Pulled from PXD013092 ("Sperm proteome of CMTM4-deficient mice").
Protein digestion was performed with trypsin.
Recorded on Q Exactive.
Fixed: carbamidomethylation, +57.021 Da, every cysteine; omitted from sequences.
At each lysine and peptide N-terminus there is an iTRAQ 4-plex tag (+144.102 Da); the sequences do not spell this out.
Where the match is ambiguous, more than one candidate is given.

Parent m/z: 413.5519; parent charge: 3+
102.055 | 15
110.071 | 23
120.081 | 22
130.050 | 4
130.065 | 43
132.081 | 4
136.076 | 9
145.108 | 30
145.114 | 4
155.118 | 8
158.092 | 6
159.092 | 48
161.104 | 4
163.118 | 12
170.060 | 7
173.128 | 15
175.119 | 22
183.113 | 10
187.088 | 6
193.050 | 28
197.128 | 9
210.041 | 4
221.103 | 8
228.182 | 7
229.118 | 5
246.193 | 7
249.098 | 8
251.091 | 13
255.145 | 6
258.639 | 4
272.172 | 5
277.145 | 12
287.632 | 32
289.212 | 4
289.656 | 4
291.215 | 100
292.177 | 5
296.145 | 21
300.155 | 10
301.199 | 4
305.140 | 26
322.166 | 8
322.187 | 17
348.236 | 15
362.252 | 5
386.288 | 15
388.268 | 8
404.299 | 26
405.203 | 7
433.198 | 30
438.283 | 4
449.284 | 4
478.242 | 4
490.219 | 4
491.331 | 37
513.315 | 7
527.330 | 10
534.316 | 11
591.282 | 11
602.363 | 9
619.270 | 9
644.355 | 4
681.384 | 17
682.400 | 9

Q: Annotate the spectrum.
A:
291.215: y1
404.299: y2
491.331: y3
305.140: b1
433.198: b2
386.288: y2-H2O
602.363: y4-H2O
277.145: a1
405.203: a2
591.282: a3
102.055: imm. E
159.092: imm. W
145.108: cleaved tag

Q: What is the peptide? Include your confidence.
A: CQWESLK
Confidence: secure